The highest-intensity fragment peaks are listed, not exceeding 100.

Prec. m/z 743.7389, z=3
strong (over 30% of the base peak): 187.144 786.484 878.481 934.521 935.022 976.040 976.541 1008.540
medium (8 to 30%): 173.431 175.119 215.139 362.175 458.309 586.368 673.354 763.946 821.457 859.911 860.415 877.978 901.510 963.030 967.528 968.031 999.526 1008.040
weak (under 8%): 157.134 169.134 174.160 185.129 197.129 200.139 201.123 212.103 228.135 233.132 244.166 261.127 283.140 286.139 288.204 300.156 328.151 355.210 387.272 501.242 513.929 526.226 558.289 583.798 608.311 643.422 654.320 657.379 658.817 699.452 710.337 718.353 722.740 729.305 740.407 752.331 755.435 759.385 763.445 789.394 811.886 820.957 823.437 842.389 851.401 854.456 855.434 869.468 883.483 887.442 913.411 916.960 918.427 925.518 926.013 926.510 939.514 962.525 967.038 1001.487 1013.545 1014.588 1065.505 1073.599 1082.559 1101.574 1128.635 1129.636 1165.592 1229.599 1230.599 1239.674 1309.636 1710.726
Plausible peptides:
1. TIM(+15.99)LNDRIQNLDSLQAVLR (confident)
Modifications: oxidation on M3 | Calculated mass: 2228.1947 Da | Explained intensity: 66% | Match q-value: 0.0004 | From protein: Sucrose synthase (SBSS2, Q6SJP5) | Residues: 188-206 | Organism: Beta vulgaris | Order taken from the database: T1-I2, R7-Q9
Peak annotations:
ion	m/z
y1	175.119
y2	288.204
y3	387.272
y4	458.309
y5	586.368
y6	699.452
y7	786.484
y8	901.510
y9	1014.588
y10	1128.635
y13++	763.445
y14++	820.957
y15++	877.978
y16++	934.521
y17++	1008.040
b2	215.139
b3	362.175
b9	1101.574
b10++	608.311
y11-NH3	1239.674
y15-NH3++	869.468
y16-H2O++	925.518
y16-NH3++	926.013
y17-CH4SO++	976.040
y17-NH3++	999.526
b2-H2O	197.129
a2	187.144
LN-CO internal	200.139
SL internal	201.123
LN internal	228.135
IM(+15.99)-CO internal	233.132
IM(+15.99) internal	261.127
y13++ iso1	763.946
y15++ iso1	878.481
y16-NH3++ iso1	926.510
y16++ iso1	935.022
y17-CH4SO++ iso1	976.541
y10 iso1	1129.636

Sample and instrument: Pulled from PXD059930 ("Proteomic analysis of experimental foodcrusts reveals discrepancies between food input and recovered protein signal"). The digesting enzyme was trypsin. Instrument: Orbitrap Fusion; fragmentation: HCD.